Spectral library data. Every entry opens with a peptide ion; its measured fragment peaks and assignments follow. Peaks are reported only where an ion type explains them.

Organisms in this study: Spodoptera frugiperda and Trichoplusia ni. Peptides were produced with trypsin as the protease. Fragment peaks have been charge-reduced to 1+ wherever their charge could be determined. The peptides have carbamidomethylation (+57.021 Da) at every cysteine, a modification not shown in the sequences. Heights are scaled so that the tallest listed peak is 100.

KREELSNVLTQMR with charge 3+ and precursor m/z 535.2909
175.119: I = 4 = y1
202.083: I = 3 = internal-SN
225.123: I = 5 = internal-EL-H2O
230.113: I = 2 = internal-TQ
243.135: I = 4 = internal-EL
289.133: I = 3 = y2-NH3
306.156: I = 4 = y2
324.678: I = 2 = y5(2+)
420.221: I = 3 = b7-H2O(2+)
434.218: I = 13 = y3
543.290: I = 6 = b4
628.377: I = 8 = a5
648.350: I = 100 = y5
656.371: I = 7 = b5
725.397: I = 8 = b6-H2O
726.386: I = 2 = b6-NH3
743.402: I = 11 = b6
747.418: I = 19 = y6
829.456: I = 2 = a7
840.423: I = 26 = b7-NH3
843.443: I = 2 = y7-H2O
857.449: I = 63 = b7
861.465: I = 8 = y7
928.521: I = 43 = a8
939.493: I = 14 = b8-NH3
948.493: I = 4 = y8
956.517: I = 33 = b8
Probability: 99%